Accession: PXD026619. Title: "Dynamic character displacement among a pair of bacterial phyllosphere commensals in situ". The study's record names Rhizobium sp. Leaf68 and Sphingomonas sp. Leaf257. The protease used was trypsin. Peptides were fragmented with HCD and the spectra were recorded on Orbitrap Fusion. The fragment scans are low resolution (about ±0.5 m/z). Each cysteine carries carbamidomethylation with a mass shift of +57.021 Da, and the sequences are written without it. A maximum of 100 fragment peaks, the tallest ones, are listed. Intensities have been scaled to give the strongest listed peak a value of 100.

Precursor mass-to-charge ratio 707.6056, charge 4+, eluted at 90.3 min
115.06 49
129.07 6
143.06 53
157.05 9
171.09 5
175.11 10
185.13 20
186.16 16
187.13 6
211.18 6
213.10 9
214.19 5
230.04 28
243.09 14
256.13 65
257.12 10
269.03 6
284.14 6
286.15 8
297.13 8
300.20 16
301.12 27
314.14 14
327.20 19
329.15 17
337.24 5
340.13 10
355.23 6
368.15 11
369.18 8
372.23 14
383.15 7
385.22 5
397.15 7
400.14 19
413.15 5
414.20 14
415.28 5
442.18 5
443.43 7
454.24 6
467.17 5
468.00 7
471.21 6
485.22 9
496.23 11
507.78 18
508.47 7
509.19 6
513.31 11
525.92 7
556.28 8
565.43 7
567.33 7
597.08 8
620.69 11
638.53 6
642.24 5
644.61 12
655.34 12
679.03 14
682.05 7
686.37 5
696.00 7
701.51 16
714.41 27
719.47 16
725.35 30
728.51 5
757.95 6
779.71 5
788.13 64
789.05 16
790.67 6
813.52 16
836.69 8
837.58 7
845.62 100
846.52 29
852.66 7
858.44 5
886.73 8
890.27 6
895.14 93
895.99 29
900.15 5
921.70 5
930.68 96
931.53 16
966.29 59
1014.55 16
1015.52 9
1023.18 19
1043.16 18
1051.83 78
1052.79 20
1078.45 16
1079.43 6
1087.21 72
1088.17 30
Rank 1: [+43.0058]-VLADNVAGNAAVDFANIDKAPEERER 0.80
Fragment annotation: 845.62 [y14^2] | 930.68 [y16^2] | 895.14 [y15^2] | 1051.83 [y19^2] | 1087.21 [y20^2] | 256.13 [b2] | 788.13 [y13^2] | 966.29 [y17^2] | 143.06 [b1] | 115.06 [a1] | 725.35 [y20^3] | 714.41 [y12^2] | 1023.18 [y18^2] | 327.20 [b3] | 507.78 [y8^2] | 1014.55 [y8] | 414.20 [a4] | 679.03 [y11^2] | 655.34 [b6] | 644.61 [y17^3] | 175.11 [y1] | 157.05 [y1-H2O] | 1015.52 [y8 M+1] | 597.08 [y15^3] | 556.28 [b5] | 286.15 [y2-H2O]